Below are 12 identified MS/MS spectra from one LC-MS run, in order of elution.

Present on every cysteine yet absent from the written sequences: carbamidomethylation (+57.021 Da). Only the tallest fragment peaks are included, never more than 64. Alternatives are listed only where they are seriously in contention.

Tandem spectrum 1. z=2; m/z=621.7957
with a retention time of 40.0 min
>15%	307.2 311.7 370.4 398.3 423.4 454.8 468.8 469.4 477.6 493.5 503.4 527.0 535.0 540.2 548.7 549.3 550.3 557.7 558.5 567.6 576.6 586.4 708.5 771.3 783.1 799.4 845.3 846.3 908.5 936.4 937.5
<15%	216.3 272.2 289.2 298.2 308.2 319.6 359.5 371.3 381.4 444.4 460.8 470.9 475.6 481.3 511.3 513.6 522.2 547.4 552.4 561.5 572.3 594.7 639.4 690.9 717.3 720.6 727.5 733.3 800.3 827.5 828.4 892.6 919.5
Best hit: RGLAPGSCHCK
Conf.: 95%
PTMs: only the fixed ones; Explained intensity: 34%; Neutral mass: 1241.577 Da; Order taken from the database: R1-A4, P5-G6
Peak labels: 307.2 [y2]; 398.3 [b4]; 423.4 [y7²⁺]; 468.8 [b9²⁺]; 548.7 [b10²⁺]; 552.4 [b6]; 639.4 [b7]; 799.4 [b8]; 800.3 [b8 13C]; 845.3 [y7]; 846.3 [y7 13C]; 936.4 [b9]; 937.5 [b9 13C]

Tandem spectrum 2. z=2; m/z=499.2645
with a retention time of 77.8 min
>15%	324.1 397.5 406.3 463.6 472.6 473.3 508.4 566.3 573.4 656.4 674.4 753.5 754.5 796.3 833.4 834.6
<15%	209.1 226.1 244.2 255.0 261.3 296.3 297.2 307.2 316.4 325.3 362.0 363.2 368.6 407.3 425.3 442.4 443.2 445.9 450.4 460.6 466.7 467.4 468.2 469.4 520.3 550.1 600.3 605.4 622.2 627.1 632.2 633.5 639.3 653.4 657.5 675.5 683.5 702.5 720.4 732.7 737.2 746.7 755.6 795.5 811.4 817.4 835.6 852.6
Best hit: WHTLQANK
Conf.: 98%
PTMs: none; Explained intensity: 41%; Neutral mass: 996.514 Da; Order taken from the database: L4-A6, N7-K8
Peak labels: 244.2 [y2-NH3]; 261.3 [y2]; 296.3 [a2]; 324.1 [b2]; 397.5 [y7-H2O²⁺ or a3]; 406.3 [y7²⁺]; 425.3 [b3]; 442.4 [y4-H2O]; 520.3 [b4-H2O]; 573.4 [y5]; 656.4 [y6-H2O]; 657.5 [y6-H2O 13C]; 674.4 [y6]; 675.5 [y6 13C]; 720.4 [b6-NH3]; 737.2 [b6]; 811.4 [y7]; 833.4 [b7-H2O]

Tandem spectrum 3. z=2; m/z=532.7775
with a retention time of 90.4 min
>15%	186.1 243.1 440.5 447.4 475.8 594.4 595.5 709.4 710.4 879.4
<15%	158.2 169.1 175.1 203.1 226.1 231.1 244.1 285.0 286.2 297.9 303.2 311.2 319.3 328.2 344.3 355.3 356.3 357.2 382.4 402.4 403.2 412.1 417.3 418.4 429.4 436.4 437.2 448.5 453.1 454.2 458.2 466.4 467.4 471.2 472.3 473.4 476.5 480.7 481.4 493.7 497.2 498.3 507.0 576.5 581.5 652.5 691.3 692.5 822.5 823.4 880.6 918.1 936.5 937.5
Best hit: NAGIDFGSRK
Conf.: 90%
PTMs: none; Explained intensity: 71%; Neutral mass: 1063.540 Da; Order taken from the database: G7-S8, R9-K10
Peak labels: 158.2 [a2]; 169.1 [b2-NH3]; 186.1 [b2]; 226.1 [b3-NH3]; 243.1 [b3]; 286.2 [y2-NH3]; 297.9 [y5²⁺]; 303.2 [y2]; 328.2 [a4]; 355.3 [y6²⁺]; 440.5 [y8²⁺]; 447.4 [y4]; 448.5 [y4 13C]; 454.2 [b5-NH3]; 471.2 [b5]; 472.3 [b5 13C]; 475.8 [y9²⁺]; 594.4 [y5]; 595.5 [y5 13C]; 691.3 [y6-H2O]; 709.4 [y6]; 710.4 [y6 13C]; 822.5 [y7]; 823.4 [y7 13C]; 879.4 [y8]; 880.6 [y8 13C]

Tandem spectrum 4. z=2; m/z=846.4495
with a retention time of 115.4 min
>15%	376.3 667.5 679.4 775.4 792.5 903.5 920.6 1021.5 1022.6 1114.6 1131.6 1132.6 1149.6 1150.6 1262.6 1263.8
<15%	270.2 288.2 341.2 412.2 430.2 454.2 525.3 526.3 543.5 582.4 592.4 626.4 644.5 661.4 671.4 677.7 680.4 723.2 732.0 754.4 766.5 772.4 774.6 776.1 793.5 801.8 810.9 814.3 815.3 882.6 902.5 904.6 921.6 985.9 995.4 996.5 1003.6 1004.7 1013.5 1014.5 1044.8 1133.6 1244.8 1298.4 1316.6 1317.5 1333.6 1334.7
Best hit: AASEALQTQLSTDTKK
Conf.: 99%
PTMs: none; Explained intensity: 84%; Neutral mass: 1690.884 Da; Order taken from the database: A2-S3, T12-D13, T14-K16
Peak labels: 341.2 [b4-H2O]; 376.3 [y3]; 412.2 [b5-H2O]; 430.2 [b5]; 525.3 [b6-H2O]; 526.3 [b6-H2O 13C]; 592.4 [y5]; 661.4 [y6-H2O]; 667.5 [y12²⁺]; 671.4 [b7]; 679.4 [y6]; 680.4 [y6 13C]; 732.0 [y13²⁺]; 754.4 [b8-H2O]; 766.5 [y14-H2O²⁺]; 772.4 [b8]; 775.4 [y7-NH3 or y14²⁺]; 792.5 [y7]; 793.5 [y7 13C]; 810.9 [y15²⁺]; 882.6 [b9-H2O]; 902.5 [y8-H2O]; 903.5 [y8-NH3]; 904.6 [y8-NH3 13C]; 920.6 [y8]; 921.6 [y8 13C]; 995.4 [b10-H2O]; 1003.6 [y9-H2O]; 1004.7 [y9-H2O 13C]; 1013.5 [b10]; 1014.5 [b10 13C]; 1021.5 [y9]; 1022.6 [y9 13C]; 1131.6 [y10-H2O]; 1132.6 [y10-NH3]; 1133.6 [y10-NH3 13C]; 1149.6 [y10]; 1150.6 [y10 13C]; 1244.8 [y11-H2O]; 1262.6 [y11]; 1263.8 [y11 13C]; 1316.6 [b13]; 1317.5 [b13 13C]; 1333.6 [y12]; 1334.7 [y12 13C]

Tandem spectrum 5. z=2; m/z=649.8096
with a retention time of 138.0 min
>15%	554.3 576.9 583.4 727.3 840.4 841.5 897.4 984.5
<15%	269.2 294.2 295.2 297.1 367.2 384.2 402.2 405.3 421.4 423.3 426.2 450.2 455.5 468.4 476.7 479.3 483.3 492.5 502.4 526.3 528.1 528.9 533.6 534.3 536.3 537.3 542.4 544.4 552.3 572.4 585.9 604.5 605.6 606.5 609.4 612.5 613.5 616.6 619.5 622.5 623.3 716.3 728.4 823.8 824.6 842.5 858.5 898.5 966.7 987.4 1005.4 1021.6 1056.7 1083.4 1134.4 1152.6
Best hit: GASVSGLSGCEFK
Conf.: 99%
PTMs: only the fixed ones; Explained intensity: 59%; Neutral mass: 1297.605 Da; Order taken from the database: G1-A2, S8-G9
Peak labels: 294.2 [y2]; 297.1 [b4-H2O]; 384.2 [b5-H2O]; 402.2 [b5]; 405.3 [y3-H2O]; 423.3 [y3]; 542.4 [y10²⁺]; 544.4 [a7]; 554.3 [b7-H2O]; 572.4 [b7]; 583.4 [y4]; 585.9 [y11²⁺]; 623.3 [y5-NH3]; 716.3 [b9]; 727.3 [y6]; 728.4 [y6 13C]; 840.4 [y7]; 858.5 [b10-H2O]; 897.4 [y8]; 898.5 [y8 13C]; 984.5 [y9]; 987.4 [b11-H2O]; 1005.4 [b11]; 1152.6 [b12]

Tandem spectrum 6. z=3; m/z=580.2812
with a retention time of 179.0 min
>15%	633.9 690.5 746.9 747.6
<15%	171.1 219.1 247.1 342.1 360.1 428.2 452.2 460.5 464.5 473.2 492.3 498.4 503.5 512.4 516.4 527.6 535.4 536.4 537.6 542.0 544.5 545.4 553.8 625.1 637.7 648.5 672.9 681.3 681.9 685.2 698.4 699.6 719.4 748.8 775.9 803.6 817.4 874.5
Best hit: DMLLCTNMENLKEK
Conf.: 90%
PTMs: only the fixed ones; Explained intensity: 81%; Neutral mass: 1737.822 Da; Order taken from the database: D1-M2, T6-K14
Peak labels: 219.1 [a2]; 247.1 [b2]; 360.1 [b3]; 473.2 [b4]; 498.4 [y12³⁺]; 553.8 [y9²⁺]; 633.9 [y10²⁺]; 681.3 [y11-H2O²⁺]; 690.5 [y11²⁺]; 746.9 [y12²⁺]

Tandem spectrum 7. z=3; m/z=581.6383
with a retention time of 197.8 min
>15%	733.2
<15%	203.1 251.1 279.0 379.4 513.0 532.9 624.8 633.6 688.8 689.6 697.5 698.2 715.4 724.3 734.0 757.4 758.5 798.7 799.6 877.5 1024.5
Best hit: FMAQQIFSESSALKR
Conf.: 90%
PTMs: none; Explained intensity: 75%; Neutral mass: 1741.893 Da; Order taken from the database: Q5-I6, S8-R15
Peak labels: 251.1 [a2]; 279.0 [b2]; 513.0 [y9²⁺]; 633.6 [y11²⁺]; 697.5 [y12²⁺]; 733.2 [y13²⁺]; 798.7 [y14²⁺]; 877.5 [y8]; 1024.5 [y9]

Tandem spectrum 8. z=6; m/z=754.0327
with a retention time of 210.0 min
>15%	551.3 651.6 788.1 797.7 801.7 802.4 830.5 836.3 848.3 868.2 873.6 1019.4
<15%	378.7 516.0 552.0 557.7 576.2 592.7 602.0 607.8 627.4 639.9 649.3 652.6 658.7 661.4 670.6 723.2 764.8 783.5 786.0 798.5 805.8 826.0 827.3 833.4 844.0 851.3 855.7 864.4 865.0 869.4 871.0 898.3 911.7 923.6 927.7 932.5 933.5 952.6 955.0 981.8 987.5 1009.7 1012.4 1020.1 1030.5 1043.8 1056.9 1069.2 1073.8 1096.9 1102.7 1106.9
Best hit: ALCDRDVTVTAIGIGDM[+15.9949]FHEKHESENLYSIACDKPQQVR
Conf.: 90%
PTMs: oxidation on M17; Explained intensity: 38%; Neutral mass: 4518.153 Da; Order taken from the database: A1-V7, T8-A11, G13-Y28, A31-K34, P35-R39
Peak labels: 516.0 [b9²⁺ or y8²⁺]; 551.3 [y9²⁺]; 602.0 [b11²⁺]; 607.8 [y10²⁺]; 627.4 [y5]; 651.6 [y11²⁺]; 802.4 [a7]; 830.5 [b7]; 1019.4 [b27³⁺ or y17²⁺]; 1069.2 [y27³⁺]

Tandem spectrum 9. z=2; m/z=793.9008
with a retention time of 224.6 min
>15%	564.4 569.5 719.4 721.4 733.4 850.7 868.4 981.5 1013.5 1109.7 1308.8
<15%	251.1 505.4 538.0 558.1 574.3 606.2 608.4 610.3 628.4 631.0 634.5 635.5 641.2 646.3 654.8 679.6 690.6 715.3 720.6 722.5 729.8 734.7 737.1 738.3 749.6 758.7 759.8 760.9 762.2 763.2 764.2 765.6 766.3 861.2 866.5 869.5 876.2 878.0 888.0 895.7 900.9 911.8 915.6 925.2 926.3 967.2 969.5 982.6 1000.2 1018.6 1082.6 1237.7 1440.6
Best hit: FMAQQIFSESSALK
Conf.: 99%
PTMs: none; Explained intensity: 42%; Neutral mass: 1585.787 Da; Order taken from the database: F1-M2, S10-K14
Peak labels: 251.1 [a2]; 505.4 [y5]; 606.2 [b5]; 634.5 [y6]; 719.4 [b6]; 721.4 [y7]; 722.5 [y7 13C]; 866.5 [b7]; 868.4 [y8]; 869.5 [y8 13C]; 981.5 [y9]; 982.6 [y9 13C]; 1082.6 [b9]; 1109.7 [y10]; 1237.7 [y11]; 1308.8 [y12]

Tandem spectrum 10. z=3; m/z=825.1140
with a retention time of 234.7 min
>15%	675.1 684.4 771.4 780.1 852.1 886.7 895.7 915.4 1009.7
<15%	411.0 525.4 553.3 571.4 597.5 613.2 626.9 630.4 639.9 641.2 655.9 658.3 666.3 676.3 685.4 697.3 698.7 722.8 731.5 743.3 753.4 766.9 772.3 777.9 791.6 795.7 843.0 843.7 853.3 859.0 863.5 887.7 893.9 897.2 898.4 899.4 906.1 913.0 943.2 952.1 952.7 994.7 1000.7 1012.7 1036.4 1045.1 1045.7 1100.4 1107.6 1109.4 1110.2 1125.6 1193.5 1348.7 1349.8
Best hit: AAIEADISGSPLPPQYATQFLKR
Conf.: 90%
PTMs: none; Explained intensity: 79%; Neutral mass: 2472.320 Da; Order taken from the database: A1-E4, G9-S10, P13-Y16, A17-R23
Peak labels: 553.3 [b6-H2O]; 571.4 [b6]; 675.1 [y11²⁺]; 684.4 [b7]; 685.4 [b7 13C]; 731.5 [y12²⁺]; 753.4 [b8-H2O]; 771.4 [b8]; 772.3 [b8 13C]; 780.1 [y13²⁺]; 852.1 [y15²⁺]; 863.5 [y7]; 886.7 [y16-H2O²⁺]; 895.7 [y16²⁺]; 915.4 [b10]; 952.1 [y17²⁺]; 1000.7 [y18-H2O²⁺]; 1009.7 [y18²⁺]; 1012.7 [b11]; 1045.1 [y19²⁺]; 1125.6 [b12]; 1348.7 [y11]

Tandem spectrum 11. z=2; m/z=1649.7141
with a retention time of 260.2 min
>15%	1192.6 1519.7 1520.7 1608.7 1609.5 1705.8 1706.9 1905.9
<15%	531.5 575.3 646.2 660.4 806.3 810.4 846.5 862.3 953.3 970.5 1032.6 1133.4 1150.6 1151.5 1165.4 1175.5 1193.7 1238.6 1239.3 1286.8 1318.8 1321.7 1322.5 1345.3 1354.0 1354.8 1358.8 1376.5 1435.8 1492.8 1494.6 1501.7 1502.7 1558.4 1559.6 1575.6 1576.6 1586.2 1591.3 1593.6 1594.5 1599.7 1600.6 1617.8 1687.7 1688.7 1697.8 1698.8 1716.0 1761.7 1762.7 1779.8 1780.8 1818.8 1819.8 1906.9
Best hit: QWNYACM[+15.9949]PTPQSLGEPTECWWEEINR
Conf.: 99%
PTMs: oxidation on M7; Explained intensity: 73%; Neutral mass: 3297.414 Da; Order taken from the database: Q1-W2, P8-Q11, G14-E15, P16-T17, E23-R26
Peak labels: 531.5 [y4]; 575.3 [b4-NH3]; 646.2 [b5-NH3]; 660.4 [y5]; 806.3 [b6-NH3]; 846.5 [y6]; 953.3 [b7-NH3]; 970.5 [b7]; 1032.6 [y7]; 1150.6 [b9-H2O]; 1151.5 [b9-NH3]; 1175.5 [y8-NH3]; 1192.6 [y8]; 1193.7 [y8 13C]; 1238.6 [y20²⁺]; 1318.8 [y21²⁺]; 1321.7 [y9]; 1322.5 [y9 13C]; 1354.0 [y22²⁺]; 1376.5 [b11-NH3]; 1435.8 [y23²⁺]; 1492.8 [y24²⁺]; 1501.7 [y11-H2O]; 1502.7 [y11-NH3]; 1519.7 [y11]; 1520.7 [y11 13C]; 1593.6 [b13]; 1594.5 [b13 13C]; 1687.7 [y13-H2O]; 1688.7 [y13-NH3]; 1705.8 [y13]; 1706.9 [y13 13C]; 1761.7 [b15-H2O]; 1762.7 [b15-NH3]; 1779.8 [b15]; 1780.8 [b15 13C]; 1818.8 [y14]; 1819.8 [y14 13C]; 1905.9 [y15]; 1906.9 [y15 13C]

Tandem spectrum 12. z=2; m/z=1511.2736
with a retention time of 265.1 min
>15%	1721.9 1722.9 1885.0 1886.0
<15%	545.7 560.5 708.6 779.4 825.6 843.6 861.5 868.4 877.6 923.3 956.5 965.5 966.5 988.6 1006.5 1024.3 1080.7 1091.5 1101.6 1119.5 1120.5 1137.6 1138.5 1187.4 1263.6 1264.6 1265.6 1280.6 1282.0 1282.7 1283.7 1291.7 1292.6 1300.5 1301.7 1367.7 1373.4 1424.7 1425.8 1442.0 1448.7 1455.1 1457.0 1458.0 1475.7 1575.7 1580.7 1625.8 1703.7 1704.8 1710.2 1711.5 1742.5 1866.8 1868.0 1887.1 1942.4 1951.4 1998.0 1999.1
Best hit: YIYGPIESTIYPISGSSLDWAYDLGIK
Conf.: 99%
PTMs: none; Explained intensity: 82%; Neutral mass: 3020.533 Da; Order taken from the database: Y1-I2, G4-T9, P12-S14, S17-L18, Y22-K27
Peak labels: 708.6 [y6]; 779.4 [y7]; 861.5 [y16²⁺]; 965.5 [y8]; 966.5 [y8 13C]; 1006.5 [b9-H2O]; 1080.7 [y9]; 1119.5 [b10-H2O]; 1137.6 [b10]; 1138.5 [b10 13C]; 1280.6 [y11]; 1282.7 [b11-H2O]; 1283.7 [b11-H2O 13C]; 1291.7 [y24²⁺]; 1300.5 [b11]; 1301.7 [b11 13C]; 1367.7 [y12]; 1373.4 [y25²⁺]; 1424.7 [y13]; 1425.8 [y13 13C]; 1721.9 [y16]; 1722.9 [y16 13C]; 1868.0 [y17-NH3]; 1885.0 [y17]; 1886.0 [y17 13C]; 1998.0 [y18]; 1999.1 [y18 13C]

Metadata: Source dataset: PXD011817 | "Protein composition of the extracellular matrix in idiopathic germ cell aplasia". This one is from Homo sapiens. Recorded for this sample: material: testis decellularized extracellular matrix; clinical group: idiopathic non-obstructive azoospermia; extract: urea/thiourea/CHAPS/Zwittergent solubilized ECM proteins, tryptic FASP digest. Digestion protease: trypsin. Measured on LTQ Orbitrap. Expect fragment mass errors of up to 0.5 m/z.